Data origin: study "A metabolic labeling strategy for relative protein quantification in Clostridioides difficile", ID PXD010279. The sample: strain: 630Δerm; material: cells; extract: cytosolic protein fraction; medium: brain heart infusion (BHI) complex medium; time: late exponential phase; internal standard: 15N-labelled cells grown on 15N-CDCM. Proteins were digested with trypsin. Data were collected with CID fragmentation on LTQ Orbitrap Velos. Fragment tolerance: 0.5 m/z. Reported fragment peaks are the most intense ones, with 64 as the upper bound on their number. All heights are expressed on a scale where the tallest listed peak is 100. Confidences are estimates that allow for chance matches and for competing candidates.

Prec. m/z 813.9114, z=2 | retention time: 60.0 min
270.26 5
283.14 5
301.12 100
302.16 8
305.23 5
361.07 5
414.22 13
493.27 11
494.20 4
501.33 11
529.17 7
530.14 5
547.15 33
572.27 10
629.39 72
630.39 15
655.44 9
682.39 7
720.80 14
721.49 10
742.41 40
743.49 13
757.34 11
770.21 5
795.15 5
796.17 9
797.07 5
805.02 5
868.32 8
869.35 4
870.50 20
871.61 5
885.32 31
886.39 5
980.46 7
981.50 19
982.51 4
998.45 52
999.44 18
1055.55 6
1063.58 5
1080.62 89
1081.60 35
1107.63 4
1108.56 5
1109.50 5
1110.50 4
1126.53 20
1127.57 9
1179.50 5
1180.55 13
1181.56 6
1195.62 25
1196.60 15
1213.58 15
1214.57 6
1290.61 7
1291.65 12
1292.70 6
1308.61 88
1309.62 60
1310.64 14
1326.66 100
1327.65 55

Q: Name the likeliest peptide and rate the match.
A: ADMNDPLQIGASIPGK - near certain, 99%

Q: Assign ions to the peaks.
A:
b13: 1326.66
y3: 301.12
y11: 1080.62
b13-H2O: 1308.61
y7: 629.39
b13 isotope: 1327.65
b9: 998.45
y8: 742.41
y11 isotope: 1081.60
b5: 547.15
b8: 885.32
y12: 1195.62
y9: 870.50
b11: 1126.53
b9-NH3: 981.50
b9 isotope: 999.44
y12 isotope: 1196.60
b12: 1213.58
y7 isotope: 630.39
y14++: 720.80
y8 isotope: 743.49
y4: 414.22
y13-H2O: 1291.65
b7: 757.34
y5: 501.33
y6: 572.27
y13++: 655.44
b11 isotope: 1127.57
b8-NH3: 868.32
b9-H2O: 980.46
b5-H2O: 529.17
b10: 1055.55
b12 isotope: 1214.57
b11-H2O: 1108.56
b8 isotope: 886.39
y11-NH3: 1063.58
p-H2O++: 805.02
y9 isotope: 871.61
y3-H2O: 283.14
b9-NH3 isotope: 982.51
b8-NH3 isotope: 869.35